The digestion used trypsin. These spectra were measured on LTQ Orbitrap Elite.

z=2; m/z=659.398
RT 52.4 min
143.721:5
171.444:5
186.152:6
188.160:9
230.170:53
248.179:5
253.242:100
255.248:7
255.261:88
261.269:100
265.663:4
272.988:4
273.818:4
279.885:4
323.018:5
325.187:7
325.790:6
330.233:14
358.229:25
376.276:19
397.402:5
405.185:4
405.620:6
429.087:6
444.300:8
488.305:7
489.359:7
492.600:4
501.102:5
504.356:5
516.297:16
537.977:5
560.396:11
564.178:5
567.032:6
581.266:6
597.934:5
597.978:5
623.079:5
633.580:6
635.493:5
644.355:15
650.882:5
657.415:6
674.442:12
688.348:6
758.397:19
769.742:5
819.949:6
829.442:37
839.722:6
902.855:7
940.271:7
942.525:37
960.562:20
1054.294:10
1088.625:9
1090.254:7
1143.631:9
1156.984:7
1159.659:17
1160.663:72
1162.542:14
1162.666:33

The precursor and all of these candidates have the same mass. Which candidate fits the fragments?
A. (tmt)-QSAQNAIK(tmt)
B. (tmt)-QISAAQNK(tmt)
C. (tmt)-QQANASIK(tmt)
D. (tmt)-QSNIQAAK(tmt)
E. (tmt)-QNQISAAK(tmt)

A. Matching b and y ions: 11 for A, 4 for B, 6 for C, 4 for D and 4 for E.

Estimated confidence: 99%
Explained peaks: 230.17 -> intact tag, 330.23 -> a1, 358.23 -> b1, 376.28 -> y1, 488.31 -> a3, 489.36 -> y2, 516.30 -> b3, 560.40 -> y3, 644.36 -> b4, 650.88 -> precursor-NH3²⁺, 657.42 -> y4-NH3, 674.44 -> y4, 758.40 -> b5, 829.44 -> b6, 942.53 -> b7, 960.56 -> y7